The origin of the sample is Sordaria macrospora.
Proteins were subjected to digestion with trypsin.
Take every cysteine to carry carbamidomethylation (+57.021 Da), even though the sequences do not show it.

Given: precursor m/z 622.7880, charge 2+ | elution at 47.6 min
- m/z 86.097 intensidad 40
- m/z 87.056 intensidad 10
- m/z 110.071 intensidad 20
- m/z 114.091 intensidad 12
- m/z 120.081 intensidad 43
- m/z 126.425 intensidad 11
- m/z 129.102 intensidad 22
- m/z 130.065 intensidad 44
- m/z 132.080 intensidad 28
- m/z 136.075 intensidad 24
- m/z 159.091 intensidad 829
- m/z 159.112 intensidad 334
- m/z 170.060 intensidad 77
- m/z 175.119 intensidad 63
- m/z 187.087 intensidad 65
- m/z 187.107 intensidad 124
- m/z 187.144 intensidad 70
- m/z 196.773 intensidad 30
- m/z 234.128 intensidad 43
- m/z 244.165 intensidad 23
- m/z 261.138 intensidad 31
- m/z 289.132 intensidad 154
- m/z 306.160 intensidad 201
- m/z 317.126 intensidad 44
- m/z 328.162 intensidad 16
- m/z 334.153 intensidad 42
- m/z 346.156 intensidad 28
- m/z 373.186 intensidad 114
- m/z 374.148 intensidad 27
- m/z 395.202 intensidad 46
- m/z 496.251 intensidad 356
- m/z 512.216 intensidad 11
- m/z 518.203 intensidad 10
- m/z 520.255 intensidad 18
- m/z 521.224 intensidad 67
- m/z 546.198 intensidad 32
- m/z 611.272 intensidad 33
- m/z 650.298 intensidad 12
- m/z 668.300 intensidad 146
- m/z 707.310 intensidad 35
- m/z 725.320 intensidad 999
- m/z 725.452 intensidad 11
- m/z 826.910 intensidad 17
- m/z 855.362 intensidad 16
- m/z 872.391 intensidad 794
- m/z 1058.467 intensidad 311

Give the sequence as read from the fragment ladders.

Precursor m/z 622.7880, charge 2+, neutral mass 1243.561 Da.

y series, C-terminal end first, starting from the mass of water plus a proton (19.018):
y1 175.119: +156.101 = R
y3 395.202: +220.083 = possibly G + Y
y4 496.251: +101.049 = T
y5 611.272: +115.021 = D
y6 668.300: +57.028 = G
y7 725.320: +57.020 = G
y8 872.391: +147.071 = F
y9 1058.467: +186.076 = W
Spacing between the final y ion and MH+: 186.10 = possibly S + V

b ions read from the N-terminal end; the starting point is a proton (1.007):
b2 187.107: +186.100 = possibly S + V
b3 373.186: +186.079 = W
b4 520.255: +147.069 = F

What the steps support is {186.100}WFGGDT{220.083}R; they leave the rest open.

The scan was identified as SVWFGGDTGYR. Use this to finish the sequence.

186.100: SV, 186.100 by calculation
220.083: GY, 220.085 by calculation
Peptide mass: 1243.562 Da (calculated).

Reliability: high, 99%
Ion assignments: 175.119 y(1), 395.202 y(3), 496.251 y(4), 611.272 y(5), 668.300 y(6), 725.320 y(7), 872.391 y(8), 1058.467 y(9), 187.107 b(2), 373.186 b(3), 520.255 b(4), 707.310 y(7)-H2O, 855.362 y(8)-NH3, 521.224 y(9)-NH3 2+, 159.112 a(2), 306.160 int. WF-CO, 334.153 int. WF, 120.081 imm F, 136.075 imm Y, 159.091 imm W